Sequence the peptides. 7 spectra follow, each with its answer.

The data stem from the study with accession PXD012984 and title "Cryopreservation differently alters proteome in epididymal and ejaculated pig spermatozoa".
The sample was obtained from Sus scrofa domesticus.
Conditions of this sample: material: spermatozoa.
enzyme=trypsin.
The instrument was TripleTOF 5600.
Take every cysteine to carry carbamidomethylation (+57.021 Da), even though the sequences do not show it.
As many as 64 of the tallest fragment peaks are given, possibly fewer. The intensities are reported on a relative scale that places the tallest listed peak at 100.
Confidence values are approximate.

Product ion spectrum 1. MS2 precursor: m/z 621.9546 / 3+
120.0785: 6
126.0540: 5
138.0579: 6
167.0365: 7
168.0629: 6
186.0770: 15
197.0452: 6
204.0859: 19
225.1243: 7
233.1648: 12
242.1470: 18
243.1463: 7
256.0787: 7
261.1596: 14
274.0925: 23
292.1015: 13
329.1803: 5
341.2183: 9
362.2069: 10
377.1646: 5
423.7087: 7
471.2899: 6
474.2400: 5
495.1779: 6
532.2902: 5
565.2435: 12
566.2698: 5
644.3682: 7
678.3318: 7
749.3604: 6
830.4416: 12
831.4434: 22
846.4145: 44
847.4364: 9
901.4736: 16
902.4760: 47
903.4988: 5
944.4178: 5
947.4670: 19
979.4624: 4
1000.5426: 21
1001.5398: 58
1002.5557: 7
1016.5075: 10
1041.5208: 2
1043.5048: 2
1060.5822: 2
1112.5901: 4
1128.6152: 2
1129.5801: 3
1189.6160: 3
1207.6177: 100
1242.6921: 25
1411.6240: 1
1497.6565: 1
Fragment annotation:
377.1646	y3 +DDK
565.2435	y5 +TS
678.3318	y6 +I
749.3604	y7 +A
846.4145	y8 +P
423.7087	y8(2+)
947.4670	y9 +T
474.2400	y9(2+)
261.1596	b2 +FL
362.2069	b3 +T
243.1463	b2-18
1043.5048	b10-18
233.1648	a2
168.0629	HexNAc-2H2O
186.0770	HexNAc-H2O
204.0859	HexNAc
274.0925	NeuAc-H2O
292.1015	NeuAc
1207.6177	Y0
120.0785	immonium F
Best hit: FLTPAITSDDK, carrying O-linked sugar of composition HexNAc1Hex1NeuAc1 (+656.228 Da) at an undetermined site
Confidence in the match: 90%

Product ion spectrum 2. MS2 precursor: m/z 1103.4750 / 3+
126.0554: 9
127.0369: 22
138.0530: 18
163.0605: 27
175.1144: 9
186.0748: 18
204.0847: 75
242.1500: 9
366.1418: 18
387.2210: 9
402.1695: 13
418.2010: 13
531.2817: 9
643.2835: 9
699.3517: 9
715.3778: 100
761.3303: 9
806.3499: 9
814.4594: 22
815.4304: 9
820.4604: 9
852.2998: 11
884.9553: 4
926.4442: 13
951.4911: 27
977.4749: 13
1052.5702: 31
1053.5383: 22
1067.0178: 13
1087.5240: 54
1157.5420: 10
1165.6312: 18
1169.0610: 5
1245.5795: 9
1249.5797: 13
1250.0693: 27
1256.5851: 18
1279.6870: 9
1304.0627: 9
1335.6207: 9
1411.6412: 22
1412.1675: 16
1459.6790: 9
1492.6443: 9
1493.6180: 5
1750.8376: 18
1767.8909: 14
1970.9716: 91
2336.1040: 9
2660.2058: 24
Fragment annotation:
418.2010	y3 +QDR
531.2817	y4 +L
715.3778	y6 +PS
951.4911	y8 +HV
1165.6312	y10 +IT
1279.6870	y11 +N
242.1500	b2 +LQ
138.0530	HexNAc fragment
186.0748	HexNAc-H2O
204.0847	HexNAc
366.1418	HexHexNAc
1087.5240	Y2(2+)
1249.5797	Y4(2+)
1767.8909	Y0
1970.9716	Y1
2336.1040	Y3
2660.2058	Y5
Best hit: LQCSN[Glycan:HexNAc2Hex7]ITHVPSLQDR
Confidence in the match: 90%
Calculated mass: 3307.4019 Da
Organism: Sus scrofa
Residues the ladder does not order: L1-Q2, C3-S4, I6-T7, H8-V9, P10-S11, Q13-R15

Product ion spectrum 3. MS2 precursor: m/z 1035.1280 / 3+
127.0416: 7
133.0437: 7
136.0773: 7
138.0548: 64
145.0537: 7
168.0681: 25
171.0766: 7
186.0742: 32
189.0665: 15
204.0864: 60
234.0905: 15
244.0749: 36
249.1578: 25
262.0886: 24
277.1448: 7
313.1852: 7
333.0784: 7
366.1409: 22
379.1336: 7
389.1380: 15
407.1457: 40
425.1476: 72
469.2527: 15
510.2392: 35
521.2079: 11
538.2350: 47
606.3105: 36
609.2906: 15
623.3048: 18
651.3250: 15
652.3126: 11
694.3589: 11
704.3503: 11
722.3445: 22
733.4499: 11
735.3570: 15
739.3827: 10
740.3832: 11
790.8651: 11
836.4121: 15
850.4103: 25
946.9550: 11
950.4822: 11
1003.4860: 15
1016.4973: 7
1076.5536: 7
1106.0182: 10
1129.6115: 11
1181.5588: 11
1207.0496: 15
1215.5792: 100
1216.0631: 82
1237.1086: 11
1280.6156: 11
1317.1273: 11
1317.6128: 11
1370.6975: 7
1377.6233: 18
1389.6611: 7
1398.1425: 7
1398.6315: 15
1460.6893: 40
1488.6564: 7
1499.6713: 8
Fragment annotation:
469.2527	y3 +FFR
606.3105	y4 +H
735.3570	y5 +E
836.4121	y6 +T
1377.6233	y11
262.0886	b2 +CT
425.1476	b3 +Y
538.2350	b4 +I
651.3250	b5 +L
722.3445	b6 +A
850.4103	b7 +Q
1488.6564	y12-17
244.0749	b2-18
407.1457	b3-18
704.3503	b6-18
133.0437	a1
234.0905	a2
510.2392	a4
694.3589	a6
138.0548	HexNAc fragment
168.0681	HexNAc-2H2O
186.0742	HexNAc-H2O
204.0864	HexNAc
366.1409	HexHexNAc
1215.5792	Y1(2+)
1317.1273	Y2(2+)
1398.1425	Y3(2+)
313.1852	LAQ internal
136.0773	immonium Y
Best hit: CTYILAQPCGNLTEHFFR, glycosylated (about 876 Da of glycan, composition uncertain)
Confidence in the match: 90%

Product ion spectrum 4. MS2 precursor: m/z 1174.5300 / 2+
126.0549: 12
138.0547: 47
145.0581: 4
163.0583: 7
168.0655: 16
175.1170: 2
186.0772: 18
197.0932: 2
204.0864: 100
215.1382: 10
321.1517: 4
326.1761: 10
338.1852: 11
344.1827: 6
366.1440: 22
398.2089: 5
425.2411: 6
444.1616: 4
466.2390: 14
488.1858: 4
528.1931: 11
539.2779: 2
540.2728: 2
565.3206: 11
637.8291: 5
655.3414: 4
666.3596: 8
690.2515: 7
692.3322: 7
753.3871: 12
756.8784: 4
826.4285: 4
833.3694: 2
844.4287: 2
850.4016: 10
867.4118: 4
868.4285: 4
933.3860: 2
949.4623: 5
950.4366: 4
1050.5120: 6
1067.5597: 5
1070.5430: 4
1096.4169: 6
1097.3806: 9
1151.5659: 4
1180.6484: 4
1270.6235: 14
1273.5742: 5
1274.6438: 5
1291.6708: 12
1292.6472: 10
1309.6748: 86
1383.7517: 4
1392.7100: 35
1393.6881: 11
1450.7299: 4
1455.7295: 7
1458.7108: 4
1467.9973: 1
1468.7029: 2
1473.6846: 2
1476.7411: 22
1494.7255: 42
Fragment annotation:
175.1170	y1 +R
338.1852	y2 +Y
466.2390	y3 +Q
666.3596	y5 +TV
753.3871	y6 +S
1067.5597	y9 +TVN
1180.6484	y10 +L
344.1827	b3 +ELT
844.4287	b8
321.1517	y2-17
850.4016	y7-17
949.4623	y8-17
1050.5120	y9-17
326.1761	b3-18
425.2411	b4-18
539.2779	b5-18
540.2728	b5-17
826.4285	b8-18
215.1382	a2
138.0547	HexNAc fragment
168.0655	HexNAc-2H2O
186.0772	HexNAc-H2O
204.0864	HexNAc
366.1440	HexHexNAc
528.1931	Hex2HexNAc
655.3414	Y0(2+)
756.8784	Y1(2+)
1309.6748	Y0
Best hit: ELTVNSTVQYR plus an N-glycan near 1038 Da; its composition is open
Confidence in the match: 90%

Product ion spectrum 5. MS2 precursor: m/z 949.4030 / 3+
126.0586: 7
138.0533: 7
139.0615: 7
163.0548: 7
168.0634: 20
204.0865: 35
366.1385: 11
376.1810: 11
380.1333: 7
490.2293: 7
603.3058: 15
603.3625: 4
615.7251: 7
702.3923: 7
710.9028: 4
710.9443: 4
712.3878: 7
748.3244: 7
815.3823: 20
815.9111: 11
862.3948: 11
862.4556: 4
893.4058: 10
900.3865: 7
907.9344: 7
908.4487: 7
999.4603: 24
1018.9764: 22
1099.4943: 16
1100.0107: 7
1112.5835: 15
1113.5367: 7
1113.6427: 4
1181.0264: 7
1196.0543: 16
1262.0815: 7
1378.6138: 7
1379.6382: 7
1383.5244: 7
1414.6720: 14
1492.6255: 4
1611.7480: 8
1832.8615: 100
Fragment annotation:
490.2293	y4
702.3923	y6 +VL
999.4603	y8 +HC
1112.5835	y9 +L
1414.6720	y12 +SSQ
138.0533	HexNAc fragment
168.0634	HexNAc-2H2O
204.0865	HexNAc
366.1385	HexHexNAc
815.3823	Y0(2+)
1099.4943	Y3(2+)
1832.8615	Y1
Best hit: TN[Glycan:HexNAc2Hex5]SSQLHCVLNSNR
Confidence in the match: 90%
Calculated mass: 2845.1918 Da
Residues the ladder does not order: T1-N2, S3-Q5, H7-C8, V9-L10, N11-R14

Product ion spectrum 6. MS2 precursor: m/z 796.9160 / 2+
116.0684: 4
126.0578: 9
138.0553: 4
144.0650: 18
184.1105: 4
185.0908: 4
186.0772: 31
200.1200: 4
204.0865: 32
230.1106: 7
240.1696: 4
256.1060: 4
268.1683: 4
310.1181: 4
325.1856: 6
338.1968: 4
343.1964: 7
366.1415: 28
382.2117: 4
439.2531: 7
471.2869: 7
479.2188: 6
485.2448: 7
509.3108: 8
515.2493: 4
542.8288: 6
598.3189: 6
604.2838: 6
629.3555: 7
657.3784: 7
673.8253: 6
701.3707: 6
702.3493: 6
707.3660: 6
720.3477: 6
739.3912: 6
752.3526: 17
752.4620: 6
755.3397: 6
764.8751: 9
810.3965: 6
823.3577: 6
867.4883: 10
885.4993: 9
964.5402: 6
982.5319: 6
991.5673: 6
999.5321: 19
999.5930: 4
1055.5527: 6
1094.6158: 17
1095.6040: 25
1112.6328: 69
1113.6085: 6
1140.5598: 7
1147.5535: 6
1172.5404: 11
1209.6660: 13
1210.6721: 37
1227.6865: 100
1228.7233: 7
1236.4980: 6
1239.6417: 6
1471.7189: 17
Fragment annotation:
116.0684	y1 +P
471.2869	y4 +KNI
701.3707	y6 +TE
230.1106	b2 +QT
343.1964	b3 +I
885.4993	b8
999.5321	b9 +N
1112.6328	b10 +I
325.1856	b3-18
439.2531	b4-17
509.3108	b5-18
739.3912	b7-18
867.4883	b8-18
982.5319	b9-17
1094.6158	b10-18
1095.6040	b10-17
138.0553	HexNAc fragment
144.0650	HexNAc fragment
186.0772	HexNAc-H2O
204.0865	HexNAc
366.1415	HexHexNAc
1227.6865	Y0
Best hit: QTIIATEKNIP and O-linked sugar of composition HexNAc1Hex1 (+365.132 Da), position not fixed by the fragments
Confidence in the match: 90%

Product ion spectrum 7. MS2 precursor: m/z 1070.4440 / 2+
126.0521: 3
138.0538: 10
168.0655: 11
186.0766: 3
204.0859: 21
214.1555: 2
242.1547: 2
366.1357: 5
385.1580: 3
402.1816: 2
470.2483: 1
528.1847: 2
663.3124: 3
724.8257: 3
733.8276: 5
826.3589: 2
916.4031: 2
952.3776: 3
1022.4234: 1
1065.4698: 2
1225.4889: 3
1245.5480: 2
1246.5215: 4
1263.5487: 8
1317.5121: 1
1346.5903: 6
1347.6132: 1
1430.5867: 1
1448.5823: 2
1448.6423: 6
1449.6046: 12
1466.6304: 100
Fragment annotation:
1022.4234	y8
242.1547	b2 +QL
402.1816	b3 +C
385.1580	b3-17
214.1555	a2
138.0538	HexNAc fragment
168.0655	HexNAc-2H2O
186.0766	HexNAc-H2O
204.0859	HexNAc
366.1357	HexHexNAc
528.1847	Hex2HexNAc
733.8276	Y1(2+)
916.4031	Y3(2+)
1263.5487	Y0
1466.6304	Y1
Best hit: QLCICEGNNR with an N-glycan of about 876 Da, composition not settled
Confidence in the match: 90%